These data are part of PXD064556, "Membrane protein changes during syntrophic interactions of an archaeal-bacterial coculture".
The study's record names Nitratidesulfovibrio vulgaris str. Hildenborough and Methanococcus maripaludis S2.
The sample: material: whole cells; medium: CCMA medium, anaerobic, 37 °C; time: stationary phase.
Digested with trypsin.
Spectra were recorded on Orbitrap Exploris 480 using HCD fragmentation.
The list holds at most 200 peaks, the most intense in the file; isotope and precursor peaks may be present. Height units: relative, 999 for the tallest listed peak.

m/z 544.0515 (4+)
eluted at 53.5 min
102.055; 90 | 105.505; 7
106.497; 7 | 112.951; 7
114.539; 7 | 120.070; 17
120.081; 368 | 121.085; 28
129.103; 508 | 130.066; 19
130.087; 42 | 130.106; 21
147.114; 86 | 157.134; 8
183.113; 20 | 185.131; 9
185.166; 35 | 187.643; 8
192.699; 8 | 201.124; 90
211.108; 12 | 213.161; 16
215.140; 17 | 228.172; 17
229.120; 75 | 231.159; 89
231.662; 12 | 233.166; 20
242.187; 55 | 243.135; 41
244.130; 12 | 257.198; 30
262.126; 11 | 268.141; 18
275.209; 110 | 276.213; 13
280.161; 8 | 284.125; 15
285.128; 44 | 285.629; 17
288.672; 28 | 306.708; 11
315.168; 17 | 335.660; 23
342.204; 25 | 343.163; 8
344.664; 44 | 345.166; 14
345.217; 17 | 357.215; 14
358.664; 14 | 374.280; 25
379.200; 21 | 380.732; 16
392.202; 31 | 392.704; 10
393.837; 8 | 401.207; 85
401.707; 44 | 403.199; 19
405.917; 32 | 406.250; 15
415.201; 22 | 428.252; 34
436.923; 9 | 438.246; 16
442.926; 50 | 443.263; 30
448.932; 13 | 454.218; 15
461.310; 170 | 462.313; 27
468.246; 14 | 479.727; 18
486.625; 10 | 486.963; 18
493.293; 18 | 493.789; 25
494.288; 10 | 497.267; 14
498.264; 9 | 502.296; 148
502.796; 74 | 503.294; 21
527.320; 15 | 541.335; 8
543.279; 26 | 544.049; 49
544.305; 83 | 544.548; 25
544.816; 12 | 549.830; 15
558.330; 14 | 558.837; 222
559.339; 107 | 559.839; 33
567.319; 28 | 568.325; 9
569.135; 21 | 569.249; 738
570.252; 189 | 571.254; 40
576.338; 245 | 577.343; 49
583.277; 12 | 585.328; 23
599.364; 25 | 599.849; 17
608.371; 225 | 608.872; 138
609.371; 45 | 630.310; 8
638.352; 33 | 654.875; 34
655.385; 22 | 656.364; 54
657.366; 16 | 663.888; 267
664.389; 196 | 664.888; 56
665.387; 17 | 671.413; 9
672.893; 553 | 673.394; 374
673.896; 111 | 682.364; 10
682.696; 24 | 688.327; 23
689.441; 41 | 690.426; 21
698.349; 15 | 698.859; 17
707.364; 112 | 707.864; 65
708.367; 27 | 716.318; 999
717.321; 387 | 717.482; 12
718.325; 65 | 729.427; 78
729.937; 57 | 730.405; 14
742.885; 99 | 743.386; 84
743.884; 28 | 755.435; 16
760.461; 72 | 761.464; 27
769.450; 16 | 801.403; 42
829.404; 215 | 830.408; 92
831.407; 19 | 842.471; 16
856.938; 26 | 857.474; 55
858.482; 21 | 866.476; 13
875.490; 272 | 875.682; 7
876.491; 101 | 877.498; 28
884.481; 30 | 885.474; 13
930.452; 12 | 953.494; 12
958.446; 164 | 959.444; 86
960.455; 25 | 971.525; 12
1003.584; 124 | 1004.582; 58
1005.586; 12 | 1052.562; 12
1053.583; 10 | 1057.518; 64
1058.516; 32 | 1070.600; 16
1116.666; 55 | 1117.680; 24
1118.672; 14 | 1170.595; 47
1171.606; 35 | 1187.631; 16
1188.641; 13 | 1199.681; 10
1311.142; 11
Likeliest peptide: (pyro)-QRWDFIEVLKDALDSVKK
Confidence: firm, 99%
Next best: none found
Mods: cyclisation to pyroglutamate on the N-terminus | Chemical formula: C100H157N25O29 | Monoisotopic mass: 2172.1579 Da | Precursor error: +8.7 ppm | Explained intensity: 86% | Bonds covered: 16 of 17 | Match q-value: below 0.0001 | From protein: CBS domain-containing protein (MMP1016, Q6LYH5) | Protein's organism: Methanococcus maripaludis | Observed mass: 2172.177 Da
Peaks accounted for: y1 at 147.114; y2 at 275.209; y3 at 374.280; y3^2 at 187.643; y4 at 461.310; y4^2 at 231.159; y5 at 576.338; y5^2 at 288.672; y6^2 at 345.217; y7 at 760.461; y7^2 at 380.732; y8 at 875.490; y8^2 at 438.246; y9 at 1003.584; y9^2 at 502.296; y10 at 1116.666; y10^2 at 558.837; y11^2 at 608.371; y11^3 at 405.917; y12^2 at 672.893; y12^3 at 448.932; y13^3 at 486.625; b2 at 268.141; b3 at 454.218; b4 at 569.249; b4^2 at 285.128; b5 at 716.318; b5^2 at 358.664; b6 at 829.404; b6^2 at 415.201; b7 at 958.446; b7^2 at 479.727; b8 at 1057.518; b9 at 1170.595; b11^2 at 707.364; b12^2 at 742.885; b14^2 at 856.938; y1-H2O at 129.103; y1-NH3 at 130.087; y2-H2O at 257.198; y5-H2O at 558.330; y5-NH3^2 at 280.161; y6-H2O at 671.413; y8-H2O at 857.474; y9-H2O^2 at 493.293; y10-H2O^2 at 549.830; y11-H2O^2 at 599.364; y12-H2O^2 at 663.888; b11-NH3^2 at 698.859; a5 at 688.327; a6 at 801.403; a7 at 930.452; p^4 at 544.049; internal AL-CO at 157.134; internal AL at 185.131; internal VL-CO at 185.166; internal EV-CO at 201.124; internal EV-H2O at 211.108; internal VL at 213.161; internal IE-CO at 215.140; internal VK at 228.172; internal EV at 229.120; internal LK at 242.187; internal IE at 243.135; internal KD at 244.130; internal KDA at 315.168; internal IEV at 342.204; internal LKD at 357.215; internal LKDA at 428.252; imm. E at 102.055; imm. F at 120.081; imm. F M+1 at 121.085; y1-H2O M+1 at 130.106; y4^2 M+1 at 231.662; y2 M+1 at 276.213; b4^2 M+1 at 285.629; y11^3 M+1 at 406.250; y4 M+1 at 462.313; y13^3 M+1 at 486.963; y9^2 M+1 at 502.796; y9^2 M+2 at 503.294; y10^2 M+1 at 559.339; y10^2 M+2 at 559.839; b4 M+1 at 570.252; b4 M+2 at 571.254; y5 M+1 at 577.343; y11^2 M+1 at 608.872; y11^2 M+2 at 609.371; y12-H2O^2 M+1 at 664.389; y12-H2O^2 M+2 at 664.888; y12-H2O^2 M+3 at 665.387; y12^2 M+1 at 673.394; y12^2 M+2 at 673.896; b11^2 M+1 at 707.864; b11^2 M+2 at 708.367; b5 M+1 at 717.321; b5 M+2 at 718.325; b12^2 M+1 at 743.386; b12^2 M+2 at 743.884; y7 M+1 at 761.464; b6 M+1 at 830.408; b6 M+2 at 831.407; y8-H2O M+1 at 858.482; y8 M+1 at 876.491; y8 M+2 at 877.498; b7 M+1 at 959.444; b7 M+2 at 960.455; y9 M+1 at 1004.582; y9 M+2 at 1005.586; b8 M+1 at 1058.516; b9 M+1 at 1171.606